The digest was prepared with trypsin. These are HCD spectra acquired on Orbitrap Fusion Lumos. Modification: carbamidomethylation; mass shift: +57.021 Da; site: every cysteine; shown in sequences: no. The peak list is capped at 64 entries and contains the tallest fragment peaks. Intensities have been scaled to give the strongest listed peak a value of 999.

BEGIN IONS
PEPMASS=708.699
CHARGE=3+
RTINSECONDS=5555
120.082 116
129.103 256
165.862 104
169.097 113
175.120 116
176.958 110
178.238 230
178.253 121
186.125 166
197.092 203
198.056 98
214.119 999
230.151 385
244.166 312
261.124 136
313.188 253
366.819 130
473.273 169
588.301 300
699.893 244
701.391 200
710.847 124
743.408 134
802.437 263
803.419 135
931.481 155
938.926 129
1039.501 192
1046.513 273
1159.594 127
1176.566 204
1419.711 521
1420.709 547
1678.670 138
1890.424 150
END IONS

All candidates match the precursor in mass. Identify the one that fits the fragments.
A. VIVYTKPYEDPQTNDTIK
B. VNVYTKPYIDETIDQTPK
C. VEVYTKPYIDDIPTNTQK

Answer: B, VNVYTKPYIDETIDQTPK.

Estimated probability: 0.99
Interpreted peaks:
129.103,y1-H2O
186.125,a2
197.092,b2-NH3
214.119,b2
230.151,int(TK)
244.166,y2
261.124,int(PY)
313.188,b3
473.273,y4
588.301,y5
701.391,y6
802.437,b7
931.481,y8
1046.513,y9
1159.594,y10
1419.711,y12
1420.709,y12 iso1